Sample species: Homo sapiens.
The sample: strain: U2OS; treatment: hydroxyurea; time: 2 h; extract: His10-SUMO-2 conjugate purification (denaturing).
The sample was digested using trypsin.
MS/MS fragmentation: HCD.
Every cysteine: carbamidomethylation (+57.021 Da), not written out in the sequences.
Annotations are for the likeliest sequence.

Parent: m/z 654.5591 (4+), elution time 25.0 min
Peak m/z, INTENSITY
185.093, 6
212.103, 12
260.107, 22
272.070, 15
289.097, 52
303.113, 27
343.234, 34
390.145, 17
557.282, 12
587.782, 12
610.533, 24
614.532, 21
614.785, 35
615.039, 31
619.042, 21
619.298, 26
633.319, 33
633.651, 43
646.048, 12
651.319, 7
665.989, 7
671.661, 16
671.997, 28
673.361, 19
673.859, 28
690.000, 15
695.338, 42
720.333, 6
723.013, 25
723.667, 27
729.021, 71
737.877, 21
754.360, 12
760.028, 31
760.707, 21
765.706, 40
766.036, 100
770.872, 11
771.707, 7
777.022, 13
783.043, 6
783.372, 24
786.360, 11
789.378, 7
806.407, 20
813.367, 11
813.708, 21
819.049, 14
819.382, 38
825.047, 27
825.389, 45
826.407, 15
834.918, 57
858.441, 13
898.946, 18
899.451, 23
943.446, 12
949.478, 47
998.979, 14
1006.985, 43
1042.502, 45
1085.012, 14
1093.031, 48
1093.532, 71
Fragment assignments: 303.113 is b(2), 390.145 is internal-CQT, 619.042 is y(21) 4+, 619.298 is y(21) 4+ M+1, 633.319 is y(16) 3+, 633.651 is y(16) 3+ M+1, 671.661 is y(17) 3+, 671.997 is y(17) 3+ M+1, 673.361 is y(11) 2+, 673.859 is y(11) 2+ M+1, 695.338 is y(18) 3+, 729.021 is y(19) 3+, 737.877 is y(12) 2+, 771.707 is y(20) 3+, 806.407 is y(13) 2+, 825.047 is y(21) 3+, 825.389 is y(21) 3+ M+1, 826.407 is y(14)-NH3 2+, 834.918 is y(14) 2+, 898.946 is y(15) 2+, 899.451 is y(15) 2+ M+1, 949.478 is y(16) 2+, 1006.985 is y(17) 2+, 1042.502 is y(18) 2+, 1093.031 is y(19) 2+, 1093.532 is y(19) 2+ M+1
Possible peptides: {"[+43.0058]-VCQTADTQGHEHQTTRRSFNAK": 0.99}
Mods: carbamylation on the N-terminus
Monoisotopic mass: 2614.2055 Da
Error: +0.7 ppm
Cleavages seen: 11 of 21
Source protein: Zinc finger protein Rlf (RLF, Q13129)
Location: 1493-1514
Species: Homo sapiens